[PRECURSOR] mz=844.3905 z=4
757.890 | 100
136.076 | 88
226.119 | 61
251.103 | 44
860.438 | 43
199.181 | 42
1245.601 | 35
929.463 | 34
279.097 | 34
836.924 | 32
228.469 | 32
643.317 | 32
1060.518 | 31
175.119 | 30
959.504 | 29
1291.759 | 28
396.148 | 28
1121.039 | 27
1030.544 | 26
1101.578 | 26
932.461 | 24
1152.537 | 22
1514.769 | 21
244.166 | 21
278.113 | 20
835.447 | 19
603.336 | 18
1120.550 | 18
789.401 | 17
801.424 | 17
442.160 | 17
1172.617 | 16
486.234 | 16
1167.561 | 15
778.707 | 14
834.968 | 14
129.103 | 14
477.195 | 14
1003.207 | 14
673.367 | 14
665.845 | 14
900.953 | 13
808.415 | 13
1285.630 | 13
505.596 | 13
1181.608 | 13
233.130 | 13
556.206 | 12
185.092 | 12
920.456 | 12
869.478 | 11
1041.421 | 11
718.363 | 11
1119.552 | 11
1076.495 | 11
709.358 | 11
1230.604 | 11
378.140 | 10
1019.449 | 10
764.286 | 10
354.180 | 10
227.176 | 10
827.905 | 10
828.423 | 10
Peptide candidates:
1) DYYNPQPYPSYEGGAGTPSGTAAAVAADKYHR (0.99)
PTMs: none | Chemical formula: C150H212N40O50 | Error: +1.6 ppm | Bonds covered: 20 of 31 | Taxon: Homo sapiens
Identified fragments:
175.12  y1
603.34  y4
718.36  y5
789.40  y6
860.44  y7
959.50  y8
1030.54  y9
1101.58  y10
1172.62  y11
665.85  y13++
709.36  y14++
1514.77  y15
757.89  y15++
505.60  y15+++
808.42  y16++
836.92  y17++
900.95  y19++
929.46  y20++
1167.56  y24++
778.71  y24+++
279.10  b2
442.16  b3
556.21  b4
1041.42  b8
920.46  y20-H2O++
764.29  b6-NH3
251.10  a2
185.09  PS internal
226.12  PQ internal
278.11  YN internal
477.20  PSYE internal
486.23  PQPY internal
136.08  imm(Y)

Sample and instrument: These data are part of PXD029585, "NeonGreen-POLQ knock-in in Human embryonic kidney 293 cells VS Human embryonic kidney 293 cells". The sample was sourced from Homo sapiens. The sample: strain: HEK-293T; material: nuclear extract; extract: mNeonGreen-Trap immunoprecipitation. Protease for the digest: trypsin. The instrument in this experiment was Orbitrap Exploris 480; ions were fragmented by HCD.